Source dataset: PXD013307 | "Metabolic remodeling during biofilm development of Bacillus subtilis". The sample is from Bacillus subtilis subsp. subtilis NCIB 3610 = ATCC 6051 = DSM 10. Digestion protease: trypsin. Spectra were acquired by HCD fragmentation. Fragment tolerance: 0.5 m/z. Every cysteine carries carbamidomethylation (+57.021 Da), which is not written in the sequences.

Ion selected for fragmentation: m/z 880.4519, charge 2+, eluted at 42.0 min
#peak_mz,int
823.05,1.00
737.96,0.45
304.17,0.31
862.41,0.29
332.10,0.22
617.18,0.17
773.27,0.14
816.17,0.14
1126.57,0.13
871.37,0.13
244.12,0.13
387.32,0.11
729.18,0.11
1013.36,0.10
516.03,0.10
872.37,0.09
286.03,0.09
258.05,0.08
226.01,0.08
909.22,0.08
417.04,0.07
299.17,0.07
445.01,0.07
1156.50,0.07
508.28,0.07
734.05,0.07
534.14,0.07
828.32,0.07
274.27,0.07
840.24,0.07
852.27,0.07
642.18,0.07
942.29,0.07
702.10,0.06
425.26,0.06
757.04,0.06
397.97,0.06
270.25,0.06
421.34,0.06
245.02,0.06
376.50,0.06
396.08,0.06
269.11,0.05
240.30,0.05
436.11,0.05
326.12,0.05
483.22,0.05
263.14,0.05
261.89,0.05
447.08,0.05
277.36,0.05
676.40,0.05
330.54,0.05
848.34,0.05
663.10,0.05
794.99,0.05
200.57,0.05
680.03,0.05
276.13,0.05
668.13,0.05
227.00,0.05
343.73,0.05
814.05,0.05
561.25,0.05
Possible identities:
#1 DGIPAYLAADRLAEER (strong)
Modifications: none; Elemental formula: C76H122N22O26; Precursor mass error: -0.5 ppm; Bond coverage: 5 of 15; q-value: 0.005; Source protein: Leucine dehydrogenase (yqiT, P54531); Position in protein: 327-342; Protein's organism: Bacillus subtilis; Observed mass: 1758.889 Da; Residues the ladder does not order: G2-I3, P4-L7, A8-D10, R11-E14, E15-R16
Fragment matches:
258.05 → a3
286.03 → b3
304.17 → y2
436.11 → b5-H2O
516.03 → y9²⁺
617.18 → b6 or y5
737.96 → y13²⁺
773.27 → y6
823.05 → y15²⁺
942.29 → y8-NH3
1013.36 → y9-NH3
1126.57 → y10-NH3 or b11-NH3